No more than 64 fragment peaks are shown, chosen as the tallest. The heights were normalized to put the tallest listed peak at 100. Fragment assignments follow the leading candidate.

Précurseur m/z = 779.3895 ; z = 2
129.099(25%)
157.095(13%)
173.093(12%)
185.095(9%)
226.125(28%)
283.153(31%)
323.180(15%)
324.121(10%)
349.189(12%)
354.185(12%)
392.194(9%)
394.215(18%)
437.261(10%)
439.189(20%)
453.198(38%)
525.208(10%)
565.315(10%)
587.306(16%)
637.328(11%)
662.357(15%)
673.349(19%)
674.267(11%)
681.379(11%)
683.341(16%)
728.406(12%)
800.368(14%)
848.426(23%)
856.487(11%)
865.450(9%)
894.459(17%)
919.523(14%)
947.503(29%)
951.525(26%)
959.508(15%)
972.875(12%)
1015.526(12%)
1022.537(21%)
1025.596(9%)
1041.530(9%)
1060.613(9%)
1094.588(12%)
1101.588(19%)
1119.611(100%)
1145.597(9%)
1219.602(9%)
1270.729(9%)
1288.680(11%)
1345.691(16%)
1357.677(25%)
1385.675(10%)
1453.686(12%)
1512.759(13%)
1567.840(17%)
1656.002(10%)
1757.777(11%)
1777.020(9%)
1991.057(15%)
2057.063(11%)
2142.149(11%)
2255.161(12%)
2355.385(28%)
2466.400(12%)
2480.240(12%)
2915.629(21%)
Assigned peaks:
| m/z | ion |
|---|---|
| 173.093 | y2+ +PG |
| 894.459 | y10+ |
| 951.525 | y11+ +G |
| 1022.537 | y12+ +A |
| 1119.611 | y13+ +P |
| 1345.691 | y15+ +PE |
| 673.349 | y15++ |
| 439.189 | b4+ |
| 1385.675 | b15+ |
| 1101.588 | y13-H2O+ |
| 185.095 | a2+ |
| 1357.677 | a15+ |
ID: PDPEPAGGSRPGPAVPG
Chance of being right: 90%
Formula: C67H104N20O23 | Calculated monoisotopic mass: 1556.7583 Da | Precursor mass error: +3.9 ppm | Matched intensity: 28% | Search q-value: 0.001 | Organism: Homo sapiens | Measured neutral mass: 1556.764 Da

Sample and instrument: Sample: Homo sapiens. Sample details: run type: fraction series; strain: IHW09043; material: HLA-homozygous B lymphoblastoid cells; medium: RPMI with 15% fetal bovine serum and sodium pyruvate; extract: HLA-DQ-bound peptides (SPVL3 antibody affinity eluate); fraction: RP-HPLC fraction 24. Sample preparation did not include digestion with a protease. Measurements were performed with TripleTOF 5600 as the instrument.